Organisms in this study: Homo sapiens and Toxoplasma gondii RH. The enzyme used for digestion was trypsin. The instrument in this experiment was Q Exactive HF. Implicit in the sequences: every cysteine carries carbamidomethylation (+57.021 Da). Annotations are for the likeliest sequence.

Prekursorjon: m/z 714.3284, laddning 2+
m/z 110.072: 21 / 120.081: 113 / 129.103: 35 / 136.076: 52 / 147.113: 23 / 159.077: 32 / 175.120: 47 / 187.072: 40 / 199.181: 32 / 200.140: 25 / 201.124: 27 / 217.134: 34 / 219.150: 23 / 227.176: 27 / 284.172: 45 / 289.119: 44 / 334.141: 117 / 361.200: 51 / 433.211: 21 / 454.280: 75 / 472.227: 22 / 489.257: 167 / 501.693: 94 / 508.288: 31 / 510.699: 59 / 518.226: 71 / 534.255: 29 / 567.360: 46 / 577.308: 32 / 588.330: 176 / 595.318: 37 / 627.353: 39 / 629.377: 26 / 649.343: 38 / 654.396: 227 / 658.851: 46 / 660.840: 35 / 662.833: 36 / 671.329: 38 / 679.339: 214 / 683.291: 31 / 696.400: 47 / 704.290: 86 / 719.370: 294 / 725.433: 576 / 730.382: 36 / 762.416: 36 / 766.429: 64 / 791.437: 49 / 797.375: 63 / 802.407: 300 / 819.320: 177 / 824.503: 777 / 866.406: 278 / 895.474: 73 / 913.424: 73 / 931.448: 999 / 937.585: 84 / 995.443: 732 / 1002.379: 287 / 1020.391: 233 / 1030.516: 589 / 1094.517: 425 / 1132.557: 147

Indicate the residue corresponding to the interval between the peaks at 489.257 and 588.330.
Here the gap is 99.073, a match for valine (V) with its residue mass of 99.068.

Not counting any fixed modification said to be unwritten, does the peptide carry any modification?
Yes. To be listed: oxidation on M6.

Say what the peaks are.
120.081 = imm F, 159.077 = a2, 175.120 = y1, 187.072 = b2, 334.141 = b3, 361.200 = y2, 433.211 = b4, 472.227 = y3-NH3, 489.257 = y3, 588.330 = y4, 719.370 = y5, 802.407 = y6-CH4SO, 866.406 = y6, 931.448 = y7-CH4SO, 995.443 = y7, 1030.516 = y8-CH4SO, 1094.517 = y8

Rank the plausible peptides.
DAFVEM[Oxidation]MVQWR
Est. probability: 98%
Likely interfering peptide: DAPFGTDGEDNSIVASLGLHK [z=3] - 147.113 = y1, 284.172 = y2, 454.280 = y4, 567.360 = y5, 654.396 = y6, 704.290 = b7, 725.433 = y7, 824.503 = y8, 937.585 = y9